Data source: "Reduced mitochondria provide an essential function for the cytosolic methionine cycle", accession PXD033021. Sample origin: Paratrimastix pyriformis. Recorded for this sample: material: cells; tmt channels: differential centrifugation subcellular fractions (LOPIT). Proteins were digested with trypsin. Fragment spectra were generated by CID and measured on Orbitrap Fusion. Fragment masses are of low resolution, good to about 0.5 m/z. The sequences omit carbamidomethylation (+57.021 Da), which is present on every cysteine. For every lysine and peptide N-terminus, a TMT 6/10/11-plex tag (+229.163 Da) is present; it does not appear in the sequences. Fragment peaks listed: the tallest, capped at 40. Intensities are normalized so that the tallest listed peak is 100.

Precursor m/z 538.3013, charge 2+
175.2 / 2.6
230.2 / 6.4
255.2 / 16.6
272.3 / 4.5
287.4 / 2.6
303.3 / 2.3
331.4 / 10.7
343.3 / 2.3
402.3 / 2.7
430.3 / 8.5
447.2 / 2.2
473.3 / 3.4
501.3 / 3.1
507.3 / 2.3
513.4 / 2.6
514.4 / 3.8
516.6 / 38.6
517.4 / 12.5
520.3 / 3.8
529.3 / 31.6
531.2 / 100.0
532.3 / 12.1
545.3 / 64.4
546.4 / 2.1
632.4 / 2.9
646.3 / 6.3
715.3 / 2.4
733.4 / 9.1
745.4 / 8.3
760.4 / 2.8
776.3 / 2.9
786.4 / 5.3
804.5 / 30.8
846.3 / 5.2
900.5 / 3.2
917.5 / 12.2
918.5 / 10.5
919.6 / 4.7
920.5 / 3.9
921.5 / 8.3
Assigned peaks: y1 (175.2), y2-NH3 (255.2), y2 (272.3), a1 (303.3), b1 (331.4), y3 (343.3), a2 (402.3), b2 (430.3), y5-H2O (513.4), y5-NH3 (514.4), p-H2O^2+ (529.3), y5 (531.2), y5 iso1 (532.3), b3 (545.3), b3 iso1 (546.4), b4 (632.4), y6 (646.3), b5-H2O (715.3), b5 (733.4), y7 (745.4), b6-H2O (786.4), b6 (804.5)
Leading candidate: TVDSTAPR, confident, 99%
Modifications: only the fixed ones
Molecular formula: C42[13C]4H79N12[15N]O16
Calculated mass: 1074.5872 Da
Precursor error: +0.8 ppm
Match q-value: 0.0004
Source protein: BOS complex subunit NCLN (PAPYR_1996, A0ABQ8UQJ0)
Species: Paratrimastix pyriformis
Observed mass: 1074.588 Da
Residues the ladder does not order: none